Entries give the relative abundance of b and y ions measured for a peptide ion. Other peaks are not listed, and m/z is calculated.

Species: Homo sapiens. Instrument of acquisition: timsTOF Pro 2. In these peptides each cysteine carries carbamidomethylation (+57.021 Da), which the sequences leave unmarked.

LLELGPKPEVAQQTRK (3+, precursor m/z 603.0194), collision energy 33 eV
227.18: 36 (b2)
330.69: 63 (y5++)
356.22: 48 (b3)
404.26: 29 (y3)
469.30: 37 (b4)
480.27: 52 (y8++)
526.32: 27 (b5)
528.79: 64 (y9++)
532.32: 59 (y4)
592.84: 45 (y10++)
641.37: 42 (y11++)
660.38: 49 (y5)
669.88: 61 (y12++)
726.42: 100 (y13++)
731.42: 53 (y6)
790.94: 50 (y14++)
830.48: 28 (y7)
830.97: 36 (b15++)
847.48: 51 (y15++)
959.53: 19 (y8)
977.57: 42 (b9)
1056.58: 36 (y9)
1076.64: 25 (b10)
1147.67: 42 (b11)
1184.67: 24 (y10)

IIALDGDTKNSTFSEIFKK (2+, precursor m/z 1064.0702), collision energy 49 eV
698.37: 89 (b7)
799.42: 33 (b8)
1200.63: 100 (y10)
1229.64: 53 (b12)
1429.77: 12 (y12)
1601.82: 35 (y14)

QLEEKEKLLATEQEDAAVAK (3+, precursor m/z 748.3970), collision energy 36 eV
242.15: 73 (b2)
371.19: 41 (b3)
379.19: 19 (b6++)
500.24: 45 (b4)
531.26: 16 (y10++)
566.78: 53 (y11++)
574.32: 62 (y6)
591.84: 63 (b10++)
642.36: 99 (b11++)
703.36: 38 (y7)
706.89: 45 (b12++)
831.42: 41 (y8)
872.48: 44 (y16++)
885.47: 58 (b7)
960.46: 58 (y9)
963.99: 95 (b17++)
998.55: 18 (b8)
1001.52: 19 (y18++)
1013.52: 100 (b18++)
1049.04: 52 (b19++)
1061.51: 40 (y10)
1132.55: 33 (y11)
1245.63: 24 (y12)
1412.76: 37 (b12)

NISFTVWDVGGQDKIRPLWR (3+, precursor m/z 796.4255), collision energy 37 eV
228.13: 43 (b2)
315.17: 28 (b3)
462.23: 44 (b4)
484.81: 34 (y7++)
542.32: 40 (y8++)
563.28: 60 (b5)
571.34: 26 (y4)
662.35: 29 (b6)
663.38: 56 (y11++)
712.91: 54 (y12++)
770.42: 68 (y13++)
840.52: 18 (y6)
848.43: 48 (b7)
863.46: 91 (y14++)
913.00: 74 (y15++)
963.52: 100 (y16++)
968.62: 25 (y7)
1037.06: 38 (y17++)
1080.57: 72 (y18++)

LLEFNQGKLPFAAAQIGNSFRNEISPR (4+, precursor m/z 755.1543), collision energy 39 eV
227.18: 48 (b2)
356.22: 94 (b3)
436.24: 57 (y7++)
465.76: 100 (b8++)
503.29: 23 (b4)
509.78: 35 (y8++)
522.30: 37 (b9++)
570.82: 62 (b10++)
610.31: 41 (y10++)
638.82: 79 (y11++)
695.37: 98 (y12++)
745.39: 50 (b6)
759.39: 89 (y13++)
794.91: 49 (y14++)
802.41: 12 (b7)
830.43: 44 (y15++)
865.95: 75 (y16++)
930.50: 38 (b8)
939.48: 35 (y17++)
988.01: 61 (y18++)
1000.53: 42 (b19++)
1043.59: 37 (b9)
1044.55: 62 (y19++)
1108.60: 39 (y20++)
1137.11: 5 (y21++)
1201.14: 44 (y22++)
1276.64: 35 (y11)
1500.82: 32 (b14)

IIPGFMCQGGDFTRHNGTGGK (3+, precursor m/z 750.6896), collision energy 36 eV
227.18: 33 (b2)
324.23: 21 (b3)
419.22: 11 (y5)
533.27: 21 (y6)
537.78: 23 (y10++)
623.80: 50 (y12++)
652.31: 36 (y13++)
670.33: 9 (y7)
716.34: 20 (y14++)
796.36: 8 (y15++)
826.43: 10 (y8)
861.88: 19 (y16++)
935.41: 35 (y17++)
947.45: 9 (b8)
963.92: 33 (y18++)
1012.45: 100 (y19++)
1074.54: 14 (y10)
1246.59: 14 (y12)
1303.61: 5 (y13)
1431.67: 9 (y14)

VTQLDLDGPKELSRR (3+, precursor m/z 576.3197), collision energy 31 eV
442.27: 26 (b4)
443.27: 31 (y7++)
471.78: 49 (y8++)
529.29: 34 (y9++)
531.34: 21 (y4)
557.29: 30 (b5)
585.83: 26 (y10++)
643.35: 55 (y11++)
699.89: 92 (y12++)
763.92: 100 (y13++)
785.40: 14 (b7)
814.44: 64 (y14++)
885.53: 32 (y7)
942.55: 35 (y8)